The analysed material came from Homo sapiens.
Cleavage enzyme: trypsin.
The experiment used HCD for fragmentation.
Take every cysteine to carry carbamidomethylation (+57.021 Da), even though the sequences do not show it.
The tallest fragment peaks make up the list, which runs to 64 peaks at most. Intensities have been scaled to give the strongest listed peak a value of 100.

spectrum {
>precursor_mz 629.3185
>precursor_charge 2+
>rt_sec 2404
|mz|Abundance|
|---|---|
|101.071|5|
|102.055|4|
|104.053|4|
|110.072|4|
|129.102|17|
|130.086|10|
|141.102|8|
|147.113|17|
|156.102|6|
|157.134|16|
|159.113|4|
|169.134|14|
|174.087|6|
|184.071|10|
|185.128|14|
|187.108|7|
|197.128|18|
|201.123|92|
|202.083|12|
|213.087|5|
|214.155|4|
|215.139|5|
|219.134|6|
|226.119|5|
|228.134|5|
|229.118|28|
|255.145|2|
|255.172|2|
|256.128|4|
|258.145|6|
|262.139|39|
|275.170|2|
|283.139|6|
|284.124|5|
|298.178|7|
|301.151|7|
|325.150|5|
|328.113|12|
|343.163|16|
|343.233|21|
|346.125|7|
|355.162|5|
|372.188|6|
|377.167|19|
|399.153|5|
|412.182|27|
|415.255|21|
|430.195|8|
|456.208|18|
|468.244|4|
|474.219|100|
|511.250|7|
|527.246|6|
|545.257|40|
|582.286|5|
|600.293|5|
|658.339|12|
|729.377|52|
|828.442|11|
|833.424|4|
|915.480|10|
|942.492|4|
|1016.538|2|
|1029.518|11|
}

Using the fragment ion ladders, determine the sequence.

Neutral precursor mass: 1256.622 Da, from m/z 629.3185 at charge 2+.

y series, reading in from the C-terminus, initial value water plus a proton (19.018):
y1 147.113: +128.095 = K
y2 262.139: +115.026 = D
y3 377.167: +115.028 = perhaps D
y4 474.219: +97.052 = P
y5 545.257: +71.038 = A
y6 658.339: +113.082 = L/I
y7 729.377: +71.038 = A
y8 828.442: +99.065 = V
y9 915.480: +87.038 = S
y10 1029.518: +114.038 = N
Intact peptide (MH+) less the final y ion: 228.11 = perhaps D + L/I, or E + V, or M + P (order unknown)

b series read N-terminus first; origin at a proton (1.007):
b2 229.118: +228.111 = perhaps D + L/I, or E + V, or M + P (order unknown)
b3 343.163: +114.045 = N
b4 430.195: +87.032 = S
b6 600.293: +170.098 = perhaps A + V, or G + L/I (order unknown)

Partial sequence: <gap 228.111>NSVALAP<gap 115.028>DK. Mass does not tell L from I, so L stands for either.

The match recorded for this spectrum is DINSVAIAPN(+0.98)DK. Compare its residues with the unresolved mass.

DI weighs 228.111, for the gap of 228.111.
N(+0.98) weighs 115.027, for the gap of 115.028.
Whole peptide: calculated 1256.625 Da, measured 1256.622.

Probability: 0.99
Peak identities: [(474.219, "y(4)"), (201.123, "a(2)"), (729.377, "y(7)"), (545.257, "y(5)"), (262.139, "y(2)"), (229.118, "b(2)"), (412.182, "b(4)-H2O"), (377.167, "y(3)"), (456.208, "y(4)-H2O"), (147.113, "y(1)"), (129.102, "y(1)-H2O"), (343.163, "b(3)"), (157.134, "int(AI-CO)"), (185.128, "int(AI)"), (658.339, "y(6)"), (328.113, "int(PN(+0.98)D)"), (202.083, "int(NS)"), (1029.518, "y(10)"), (828.442, "y(8)"), (184.071, "int(NS-H2O)"), (130.086, "y(1)-NH3"), (915.480, "y(9)"), (430.195, "b(4)"), (187.108, "int(SV)"), (511.250, "b(5)-H2O"), (301.151, "int(NSV)"), (174.087, "int(NS-CO)"), (372.188, "int(NSVA)"), (283.139, "int(NSV-H2O)"), (258.145, "int(SVA)"), (527.246, "y(5)-H2O"), (213.087, "int(PN(+0.98))"), (284.124, "int(APN(+0.98))"), (325.150, "b(3)-H2O"), (582.286, "b(6)-H2O"), (600.293, "b(6)"), (228.134, "int(IN)"), (399.153, "int(APN(+0.98)D)"), (159.113, "int(SV-CO)")]